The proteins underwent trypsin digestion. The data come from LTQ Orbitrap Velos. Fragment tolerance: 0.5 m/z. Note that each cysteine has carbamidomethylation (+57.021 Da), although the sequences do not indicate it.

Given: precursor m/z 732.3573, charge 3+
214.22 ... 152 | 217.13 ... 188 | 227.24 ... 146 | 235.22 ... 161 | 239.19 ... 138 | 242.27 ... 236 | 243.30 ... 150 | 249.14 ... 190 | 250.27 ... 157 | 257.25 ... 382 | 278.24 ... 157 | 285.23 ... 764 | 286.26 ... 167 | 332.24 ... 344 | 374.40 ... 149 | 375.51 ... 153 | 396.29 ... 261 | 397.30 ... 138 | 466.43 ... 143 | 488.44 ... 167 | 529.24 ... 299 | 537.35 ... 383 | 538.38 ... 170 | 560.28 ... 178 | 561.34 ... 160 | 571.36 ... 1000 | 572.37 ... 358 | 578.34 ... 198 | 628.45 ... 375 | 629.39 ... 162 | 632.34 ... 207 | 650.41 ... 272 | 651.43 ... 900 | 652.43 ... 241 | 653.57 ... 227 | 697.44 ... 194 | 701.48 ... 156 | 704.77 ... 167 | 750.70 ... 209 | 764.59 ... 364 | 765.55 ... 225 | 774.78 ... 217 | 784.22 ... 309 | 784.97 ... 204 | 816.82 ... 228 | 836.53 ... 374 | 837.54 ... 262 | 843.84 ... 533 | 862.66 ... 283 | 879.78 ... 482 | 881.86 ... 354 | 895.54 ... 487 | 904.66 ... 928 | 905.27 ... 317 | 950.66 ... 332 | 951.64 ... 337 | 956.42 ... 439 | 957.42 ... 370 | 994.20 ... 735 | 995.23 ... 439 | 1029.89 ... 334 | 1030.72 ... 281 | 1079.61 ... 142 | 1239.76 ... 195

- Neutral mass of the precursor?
  Neutral mass: 2194.050 Da; formula: (m/z − 1.00728) × 3.

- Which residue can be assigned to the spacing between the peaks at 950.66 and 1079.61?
  Gap of 128.95 observed, consistent with residue mass 129.04 for glutamate (E).

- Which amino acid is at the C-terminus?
  Lysine [K].

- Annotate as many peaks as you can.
  374.40 y3 +NIK; 537.35 y4 +Y; 650.41 y5 +I; 764.59 y6 +N; 950.66 y7 +W; 1079.61 y8 +E; 1239.76 y9 +C; 1029.89 y16^2+; 285.23 b2 +HF; 529.24 b4 +ED; 628.45 b5 +V; 242.27 y2-H2O; 396.29 b3-H2O; 697.44 b6-H2O; 257.25 a2; 956.42 y15^2+ or b8; 538.38 y4 isotope; 629.39 b5 isotope; 765.55 y6 isotope

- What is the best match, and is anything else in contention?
  HFEDVSKLCEWNIYNIK (99%)

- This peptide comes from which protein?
  PWP2 small subunit processome component (PWP2, A0A8V0YI60), residues 830 to 846.